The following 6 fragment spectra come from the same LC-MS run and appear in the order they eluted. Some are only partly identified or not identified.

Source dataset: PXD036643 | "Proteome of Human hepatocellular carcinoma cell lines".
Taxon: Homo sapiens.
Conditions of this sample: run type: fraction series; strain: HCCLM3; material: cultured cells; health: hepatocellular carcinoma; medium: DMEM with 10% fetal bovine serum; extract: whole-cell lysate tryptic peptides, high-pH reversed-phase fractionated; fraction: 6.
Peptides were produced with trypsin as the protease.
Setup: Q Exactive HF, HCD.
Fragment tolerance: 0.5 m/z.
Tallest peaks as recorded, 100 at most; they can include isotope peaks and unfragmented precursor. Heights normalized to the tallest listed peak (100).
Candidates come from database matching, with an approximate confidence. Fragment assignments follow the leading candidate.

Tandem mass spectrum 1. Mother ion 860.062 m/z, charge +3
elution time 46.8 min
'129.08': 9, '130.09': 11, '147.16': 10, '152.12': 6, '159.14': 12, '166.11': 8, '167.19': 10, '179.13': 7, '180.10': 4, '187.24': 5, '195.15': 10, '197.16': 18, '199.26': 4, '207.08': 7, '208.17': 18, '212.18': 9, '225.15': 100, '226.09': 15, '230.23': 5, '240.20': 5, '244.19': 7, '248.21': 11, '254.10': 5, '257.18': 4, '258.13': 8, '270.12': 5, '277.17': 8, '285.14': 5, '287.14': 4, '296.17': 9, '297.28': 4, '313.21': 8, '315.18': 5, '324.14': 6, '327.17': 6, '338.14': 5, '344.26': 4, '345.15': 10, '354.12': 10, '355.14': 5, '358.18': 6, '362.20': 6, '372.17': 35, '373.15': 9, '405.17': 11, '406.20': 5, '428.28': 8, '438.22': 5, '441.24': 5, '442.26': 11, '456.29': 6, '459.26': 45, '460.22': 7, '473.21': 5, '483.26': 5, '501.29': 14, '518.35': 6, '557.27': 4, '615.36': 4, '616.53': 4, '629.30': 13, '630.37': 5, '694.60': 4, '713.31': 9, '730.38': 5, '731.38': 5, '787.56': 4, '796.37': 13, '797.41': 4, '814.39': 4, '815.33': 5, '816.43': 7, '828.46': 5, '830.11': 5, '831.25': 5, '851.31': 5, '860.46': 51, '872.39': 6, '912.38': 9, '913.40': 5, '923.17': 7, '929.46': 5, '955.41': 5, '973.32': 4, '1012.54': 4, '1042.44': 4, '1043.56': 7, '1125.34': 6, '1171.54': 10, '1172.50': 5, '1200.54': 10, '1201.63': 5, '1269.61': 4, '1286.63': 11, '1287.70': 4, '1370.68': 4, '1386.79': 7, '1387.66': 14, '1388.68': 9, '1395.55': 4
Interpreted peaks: y1 +K = 147.16 | b3 +EEI = 372.17 | b4 +E = 501.29 | b11 2+ = 615.36 | y1-H2O = 129.08 | y2-H2O = 258.13 | y5-H2O = 557.27 | y7-H2O = 713.31 | b3-H2O = 354.12 | b4-H2O = 483.26 | a3 = 344.26 | y1-NH3 or b2 2+ = 130.09
Best hit: EEIEEEANGDIFDIEIGVSDPEK via the M+1 peak
Est. probability: 95%
Other possibilities: nothing close
Calculated mass: 2576.1654 Da; Matched intensity: 14%; Bonds covered: 4 of 22; From protein: Sorting nexin-2 (SNX2, O60749); Neutral mass: 2577.164 Da (M+1 peak)

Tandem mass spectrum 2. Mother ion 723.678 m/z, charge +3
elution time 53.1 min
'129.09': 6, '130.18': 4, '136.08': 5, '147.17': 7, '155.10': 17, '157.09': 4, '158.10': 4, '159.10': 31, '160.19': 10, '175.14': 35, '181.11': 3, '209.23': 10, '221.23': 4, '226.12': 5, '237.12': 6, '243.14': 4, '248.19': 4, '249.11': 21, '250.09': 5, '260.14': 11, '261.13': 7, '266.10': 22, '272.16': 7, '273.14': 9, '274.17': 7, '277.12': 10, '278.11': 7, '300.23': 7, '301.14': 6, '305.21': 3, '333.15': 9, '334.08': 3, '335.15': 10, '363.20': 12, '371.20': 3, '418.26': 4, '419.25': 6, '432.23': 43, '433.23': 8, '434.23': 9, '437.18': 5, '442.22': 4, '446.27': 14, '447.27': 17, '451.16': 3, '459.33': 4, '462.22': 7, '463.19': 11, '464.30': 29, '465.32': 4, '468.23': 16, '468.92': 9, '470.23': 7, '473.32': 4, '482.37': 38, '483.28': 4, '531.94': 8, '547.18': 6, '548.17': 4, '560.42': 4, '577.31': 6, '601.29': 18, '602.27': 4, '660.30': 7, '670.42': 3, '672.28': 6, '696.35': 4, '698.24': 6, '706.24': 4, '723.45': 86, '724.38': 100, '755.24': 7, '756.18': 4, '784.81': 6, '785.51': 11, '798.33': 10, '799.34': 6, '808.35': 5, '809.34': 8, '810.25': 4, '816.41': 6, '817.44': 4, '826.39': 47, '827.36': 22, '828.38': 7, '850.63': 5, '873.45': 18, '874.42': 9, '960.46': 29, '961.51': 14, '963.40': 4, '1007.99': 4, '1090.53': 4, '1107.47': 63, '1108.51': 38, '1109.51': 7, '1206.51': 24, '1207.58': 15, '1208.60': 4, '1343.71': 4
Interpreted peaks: y1 +R = 175.14 | y3 2+ +AD = 181.11 | y4 +A = 432.23 | y5 +D = 547.18 | y6 +L = 660.30 | y8 +GV = 816.41 | y9 +G = 873.45 | y9 2+ = 437.18 | y10 +S = 960.46 | y11 +F = 1107.47 | y12 +V = 1206.51 | y13 +H = 1343.71 | y16 2+ +PGA = 784.81 | y17 2+ +M = 850.63 | b2 +HQ = 266.10 | b4 +GF = 470.23 | b5 +M = 601.29 | b6 +P = 698.24 | b8 +GA = 826.39 | b9 +H = 963.40 | b9 2+ = 482.37 | b10 2+ +V = 531.94 | y1-H2O = 157.09 | y1-NH3 = 158.10 | y2-H2O = 272.16 | y2-NH3 = 273.14 | y11-NH3 = 1090.53 | b2-H2O = 248.19 | b2-NH3 = 249.11 | b3-H2O = 305.21 | b8-H2O = 808.35 | b8-NH3 = 809.34 | a4 = 442.22 | y8-H2O or a8 = 798.33 | y4 M+1 = 433.23 | b5 M+1 = 602.27 | b8-NH3 M+1 = 810.25 | b8 M+1 = 827.36 | y9 M+1 = 874.42 | y10 M+1 = 961.51 | y11 M+1 = 1108.51 | y12 M+1 = 1207.58
Best hit: HQGFMPGAHVFSGGVLDAADR
Est. probability: 99%
Other possibilities: nothing close
Calculated mass: 2168.0222 Da; Matched intensity: 49%; Bonds covered: 15 of 20; From protein: Acyl-coenzyme A diphosphatase NUDT19 (NUDT19, A8MXV4); Neutral mass: 2168.012 Da; Peptide ends: one end was not made by the enzyme

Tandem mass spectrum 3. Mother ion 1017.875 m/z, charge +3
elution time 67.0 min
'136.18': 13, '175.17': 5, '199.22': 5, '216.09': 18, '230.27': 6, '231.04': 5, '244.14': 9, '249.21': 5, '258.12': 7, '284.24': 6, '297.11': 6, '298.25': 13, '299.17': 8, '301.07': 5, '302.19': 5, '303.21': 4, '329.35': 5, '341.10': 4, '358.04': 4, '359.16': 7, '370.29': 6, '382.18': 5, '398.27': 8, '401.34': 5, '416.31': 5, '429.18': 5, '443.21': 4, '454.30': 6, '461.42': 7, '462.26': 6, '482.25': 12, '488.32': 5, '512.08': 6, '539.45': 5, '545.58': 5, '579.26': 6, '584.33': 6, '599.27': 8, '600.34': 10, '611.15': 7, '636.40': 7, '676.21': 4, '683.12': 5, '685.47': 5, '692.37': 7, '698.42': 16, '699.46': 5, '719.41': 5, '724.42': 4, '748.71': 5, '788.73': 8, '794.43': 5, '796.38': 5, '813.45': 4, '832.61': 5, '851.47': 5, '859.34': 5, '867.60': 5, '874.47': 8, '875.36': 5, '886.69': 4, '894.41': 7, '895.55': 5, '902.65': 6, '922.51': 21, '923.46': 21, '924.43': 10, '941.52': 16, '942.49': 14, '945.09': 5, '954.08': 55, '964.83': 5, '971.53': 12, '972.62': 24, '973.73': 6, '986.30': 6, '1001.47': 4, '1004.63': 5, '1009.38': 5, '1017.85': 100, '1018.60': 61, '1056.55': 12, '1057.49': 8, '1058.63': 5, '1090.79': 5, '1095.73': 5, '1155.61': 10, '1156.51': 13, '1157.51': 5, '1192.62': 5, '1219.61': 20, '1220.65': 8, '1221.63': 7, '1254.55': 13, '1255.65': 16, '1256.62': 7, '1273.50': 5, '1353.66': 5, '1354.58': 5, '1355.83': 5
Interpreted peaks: y1 +R = 175.17 | y5 = 599.27 | y6 +V = 698.42 | y7 +D = 813.45 | y8 +Q = 941.52 | y9 +D = 1056.55 | y10 +V = 1155.61 | y11 +V = 1254.55 | y12 +V = 1353.66 | b2 +SQ = 216.09 | b5 +LVR = 584.33 | b6 2+ +P = 341.10 | b7 +L = 794.43 | b8 +Q = 922.51 | b11 +PAE = 1219.61 | y2-H2O = 244.14 | y3-NH3 = 382.18 | b9-H2O = 1001.47 | imm. Y = 136.18 | y6 M+1 = 699.46 | y9 M+1 = 1057.49 | b11 M+1 = 1220.65 | y12 M+1 = 1354.58
Best hit: SQLVRPLQPAEYLNSVVVDQDVSLHSR via the M+2 peak
Est. probability: 98%
Other possibilities: nothing close
Calculated mass: 3048.5992 Da; Matched intensity: 24%; Bonds covered: 15 of 26; From protein: Unconventional myosin-XVB (MYO15B, Q96JP2); Neutral mass: 3050.603 Da (M+2 peak)

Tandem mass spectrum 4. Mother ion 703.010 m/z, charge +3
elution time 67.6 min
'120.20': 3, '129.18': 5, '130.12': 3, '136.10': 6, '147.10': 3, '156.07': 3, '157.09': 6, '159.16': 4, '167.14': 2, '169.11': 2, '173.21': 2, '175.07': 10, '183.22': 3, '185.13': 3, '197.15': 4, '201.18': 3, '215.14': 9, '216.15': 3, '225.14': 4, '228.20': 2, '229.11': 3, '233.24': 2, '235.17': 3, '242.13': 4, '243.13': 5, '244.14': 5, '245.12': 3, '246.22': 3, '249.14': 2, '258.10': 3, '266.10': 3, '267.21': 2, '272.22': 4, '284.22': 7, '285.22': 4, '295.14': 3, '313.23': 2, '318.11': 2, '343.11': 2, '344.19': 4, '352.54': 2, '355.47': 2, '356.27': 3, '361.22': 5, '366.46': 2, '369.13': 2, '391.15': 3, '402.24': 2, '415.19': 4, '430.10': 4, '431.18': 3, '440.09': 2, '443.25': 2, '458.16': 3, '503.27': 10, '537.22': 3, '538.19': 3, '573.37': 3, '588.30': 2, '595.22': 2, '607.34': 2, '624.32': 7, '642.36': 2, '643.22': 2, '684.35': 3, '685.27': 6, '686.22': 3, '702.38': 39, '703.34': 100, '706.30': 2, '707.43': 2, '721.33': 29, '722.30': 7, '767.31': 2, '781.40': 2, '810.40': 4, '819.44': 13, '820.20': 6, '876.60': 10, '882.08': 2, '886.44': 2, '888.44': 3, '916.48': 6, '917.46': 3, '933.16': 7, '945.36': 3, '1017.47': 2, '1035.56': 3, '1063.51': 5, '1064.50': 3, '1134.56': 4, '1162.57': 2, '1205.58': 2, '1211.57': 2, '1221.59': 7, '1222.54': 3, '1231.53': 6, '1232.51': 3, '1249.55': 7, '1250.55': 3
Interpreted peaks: y1 +R = 175.07 | y4 +TTC[Carbamidomethyl] = 537.22 | y5 +S = 624.32 | y6 +P = 721.33 | y6 2+ = 361.22 | y8 +SH = 945.36 | y14 2+ = 819.44 | y15 2+ +N = 876.60 | y16 2+ +L = 933.16 | b2 +EL = 243.13 | b3 +L = 356.27 | b8 = 916.48 | b9 +F = 1063.51 | b10 +V = 1162.57 | b11 +S = 1249.55 | y1-H2O = 157.09 | y2-NH3 = 318.11 | y5-NH3 = 607.34 | b2-H2O = 225.14 | a2 = 215.14 | a8 = 888.44 | imm. F = 120.20 | y6 M+1 = 722.30 | b8 M+1 = 917.46 | b9 M+1 = 1064.50 | b11 M+1 = 1250.55
Best hit: ELLNPVVEFVSHPSTTC[Carbamidomethyl]R plus a sodium ion in place of a proton (+21.982 Da), site not determined
Est. probability: 90%
Other possibilities: nothing close
From protein: DNA-dependent protein kinase catalytic subunit (PRKDC, P78527); Neutral mass: 2106.008 Da

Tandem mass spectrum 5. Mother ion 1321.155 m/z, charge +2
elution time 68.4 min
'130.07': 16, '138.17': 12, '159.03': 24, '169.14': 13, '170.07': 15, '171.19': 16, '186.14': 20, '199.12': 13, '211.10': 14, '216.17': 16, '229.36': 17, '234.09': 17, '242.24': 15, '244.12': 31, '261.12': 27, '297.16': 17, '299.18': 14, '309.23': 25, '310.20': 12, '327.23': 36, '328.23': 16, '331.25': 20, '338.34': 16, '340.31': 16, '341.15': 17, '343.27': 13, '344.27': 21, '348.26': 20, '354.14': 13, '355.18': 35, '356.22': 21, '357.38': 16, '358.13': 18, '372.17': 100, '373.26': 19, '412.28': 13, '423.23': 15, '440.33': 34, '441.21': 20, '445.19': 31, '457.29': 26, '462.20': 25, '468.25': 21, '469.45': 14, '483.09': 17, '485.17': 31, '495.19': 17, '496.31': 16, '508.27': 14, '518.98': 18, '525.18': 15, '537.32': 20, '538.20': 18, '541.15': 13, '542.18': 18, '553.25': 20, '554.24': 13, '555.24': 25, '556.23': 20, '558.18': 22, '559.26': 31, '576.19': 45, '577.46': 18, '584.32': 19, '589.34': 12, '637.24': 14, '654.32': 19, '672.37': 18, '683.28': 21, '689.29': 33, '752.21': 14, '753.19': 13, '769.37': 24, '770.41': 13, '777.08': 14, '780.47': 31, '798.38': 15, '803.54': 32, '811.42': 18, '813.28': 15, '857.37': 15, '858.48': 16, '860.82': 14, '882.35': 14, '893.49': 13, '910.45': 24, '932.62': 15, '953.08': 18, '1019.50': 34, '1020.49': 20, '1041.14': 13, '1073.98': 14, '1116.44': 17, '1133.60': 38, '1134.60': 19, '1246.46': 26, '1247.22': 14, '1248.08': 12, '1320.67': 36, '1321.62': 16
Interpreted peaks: y2 +SK = 234.09 | y3 +N = 348.26 | y4 +N = 462.20 | y5 +N = 576.19 | y6 +L = 689.29 | y7 +N = 803.54 | y8 +E = 932.62 | y9 +S = 1019.50 | y10 +N = 1133.60 | y11 +L = 1246.46 | b2 +WG = 244.12 | b3 +Q = 372.17 | b4 +L = 485.17 | b6 +PT = 683.28 | b7 +Q = 811.42 | y1-NH3 = 130.07 | y4-NH3 = 445.19 | y5-NH3 = 559.26 | y10-NH3 = 1116.44 | b3-H2O = 354.14 | b3-NH3 = 355.18 | b4-NH3 = 468.25 | a3 = 344.27 | a4 = 457.29 | a2 or y2-H2O = 216.17 | b3 M+1 = 373.26 | y9 M+1 = 1020.49 | y10 M+1 = 1134.60
Best hit: WGQLPTQLDQNLLNSENLNNNSK via the M+1 peak
Est. probability: 99%
Other possibilities: nothing close
Calculated mass: 2639.2940 Da; Matched intensity: 38%; Bonds covered: 15 of 22; From protein: Protein phosphatase Slingshot homolog 1 (SSH1, Q8WYL5); Neutral mass: 2640.295 Da (M+1 peak)

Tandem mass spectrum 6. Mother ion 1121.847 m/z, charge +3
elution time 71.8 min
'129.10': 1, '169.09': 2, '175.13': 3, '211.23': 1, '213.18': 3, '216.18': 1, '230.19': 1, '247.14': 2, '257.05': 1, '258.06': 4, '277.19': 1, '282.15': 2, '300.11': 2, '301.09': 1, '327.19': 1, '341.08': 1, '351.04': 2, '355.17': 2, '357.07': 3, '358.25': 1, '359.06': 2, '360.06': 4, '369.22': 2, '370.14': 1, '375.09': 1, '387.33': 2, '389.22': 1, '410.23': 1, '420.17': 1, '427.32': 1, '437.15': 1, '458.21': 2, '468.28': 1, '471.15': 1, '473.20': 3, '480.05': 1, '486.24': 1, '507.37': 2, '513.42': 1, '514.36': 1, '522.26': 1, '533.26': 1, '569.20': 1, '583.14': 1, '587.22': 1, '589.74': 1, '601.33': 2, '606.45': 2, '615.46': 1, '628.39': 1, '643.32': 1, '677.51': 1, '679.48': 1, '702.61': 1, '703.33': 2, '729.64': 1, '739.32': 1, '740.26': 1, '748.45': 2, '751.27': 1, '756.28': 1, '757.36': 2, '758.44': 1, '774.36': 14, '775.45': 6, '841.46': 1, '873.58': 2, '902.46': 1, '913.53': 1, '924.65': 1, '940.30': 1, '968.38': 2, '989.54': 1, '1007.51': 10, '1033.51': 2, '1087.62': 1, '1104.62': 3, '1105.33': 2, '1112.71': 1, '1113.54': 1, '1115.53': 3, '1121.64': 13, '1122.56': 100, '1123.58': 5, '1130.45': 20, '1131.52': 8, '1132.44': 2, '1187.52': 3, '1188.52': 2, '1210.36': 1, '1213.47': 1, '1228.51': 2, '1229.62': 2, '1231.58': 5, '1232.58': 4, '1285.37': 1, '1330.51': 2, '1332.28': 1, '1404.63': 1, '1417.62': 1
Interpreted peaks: y1 +R = 175.13 | y3 +MN = 420.17 | y4 +S = 507.37 | y5 +V = 606.45 | y7 +PA = 774.36 | y9 +C[Carbamidomethyl]V = 1033.51 | y10 +P = 1130.45 | y11 +T = 1231.58 | y13 +SV = 1417.62 | b10 = 968.38 | b11 +F = 1115.53 | b12 +L = 1228.51 | b13 2+ +G = 643.32 | y7-NH3 = 757.36 | y10-NH3 = 1113.54 | a14 = 1404.63 | y7 M+1 = 775.45 | y10 M+1 = 1131.52 | b12 M+1 = 1229.62 | y11 M+1 = 1232.58
Best hit: SN[Deamidated]GQGSALDHFLGFSQPDSSVTPC[Carbamidomethyl]VPAVSMNR
Est. probability: 55%
Other possibilities: another sequence or form (45%)
Neutral mass: 3362.519 Da